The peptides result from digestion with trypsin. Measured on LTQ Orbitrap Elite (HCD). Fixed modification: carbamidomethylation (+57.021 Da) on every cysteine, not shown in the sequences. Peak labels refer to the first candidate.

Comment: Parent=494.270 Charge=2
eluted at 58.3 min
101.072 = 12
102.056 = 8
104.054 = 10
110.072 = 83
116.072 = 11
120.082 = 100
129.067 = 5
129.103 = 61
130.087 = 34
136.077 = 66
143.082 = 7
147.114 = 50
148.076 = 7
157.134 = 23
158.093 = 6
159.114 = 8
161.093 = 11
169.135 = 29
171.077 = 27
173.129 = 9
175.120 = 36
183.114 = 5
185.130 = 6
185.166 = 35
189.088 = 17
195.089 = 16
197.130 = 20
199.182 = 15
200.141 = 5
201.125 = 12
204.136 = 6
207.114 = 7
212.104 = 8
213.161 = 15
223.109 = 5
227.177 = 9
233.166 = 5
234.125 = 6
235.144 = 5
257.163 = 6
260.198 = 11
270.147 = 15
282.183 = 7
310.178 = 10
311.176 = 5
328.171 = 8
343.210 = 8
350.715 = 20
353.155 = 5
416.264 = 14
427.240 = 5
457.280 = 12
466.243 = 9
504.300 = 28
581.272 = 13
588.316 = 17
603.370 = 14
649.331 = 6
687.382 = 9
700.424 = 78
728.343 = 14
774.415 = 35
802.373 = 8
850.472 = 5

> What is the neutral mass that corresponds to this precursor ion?
M = (m/z − 1.00728) × 2 = 986.525 Da.

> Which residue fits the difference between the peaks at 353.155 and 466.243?
Spacing 113.088 -> leucine or isoleucine (L/I), residue mass 113.084.

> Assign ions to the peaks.
| m/z | ion |
|---|---|
| 110.07 | imm(H) |
| 120.08 | imm(F) |
| 129.10 | y1-H2O |
| 130.09 | y1-NH3 |
| 147.11 | y1 |
| 195.09 | b2 |
| 260.20 | y2 |
| 353.16 | b4 |
| 466.24 | b5 |
| 581.27 | b6 |
| 728.34 | b7 |
| 850.47 | y8 |

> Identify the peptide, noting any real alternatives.
HGSALN(+0.98)FIK
Reliability: 0.99
Runners-up: nothing close